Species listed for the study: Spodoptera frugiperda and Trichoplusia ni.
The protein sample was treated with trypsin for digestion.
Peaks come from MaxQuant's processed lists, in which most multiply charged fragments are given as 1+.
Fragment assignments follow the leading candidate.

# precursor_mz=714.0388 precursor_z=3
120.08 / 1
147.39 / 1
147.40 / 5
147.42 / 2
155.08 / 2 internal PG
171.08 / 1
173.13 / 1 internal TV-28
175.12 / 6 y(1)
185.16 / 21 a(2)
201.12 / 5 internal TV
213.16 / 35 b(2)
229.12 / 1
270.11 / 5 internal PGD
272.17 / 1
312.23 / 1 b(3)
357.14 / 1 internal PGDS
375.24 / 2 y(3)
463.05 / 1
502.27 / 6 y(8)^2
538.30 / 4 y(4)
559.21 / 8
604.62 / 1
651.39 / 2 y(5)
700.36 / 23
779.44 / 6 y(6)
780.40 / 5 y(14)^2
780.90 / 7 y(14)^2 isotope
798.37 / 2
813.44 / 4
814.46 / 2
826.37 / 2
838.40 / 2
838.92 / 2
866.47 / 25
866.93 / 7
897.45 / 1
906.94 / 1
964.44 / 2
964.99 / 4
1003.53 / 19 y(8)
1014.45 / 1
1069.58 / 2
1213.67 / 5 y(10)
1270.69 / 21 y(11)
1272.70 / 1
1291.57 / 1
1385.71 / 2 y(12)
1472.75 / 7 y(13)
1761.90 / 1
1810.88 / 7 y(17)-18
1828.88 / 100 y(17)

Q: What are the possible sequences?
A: IVVPGDSSDGPIHSQIYTVR (99%)

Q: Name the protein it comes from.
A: Neurotrimin-like (LOC113505500, A0A7E5WV59, Trichoplusia ni), residues 367 to 386.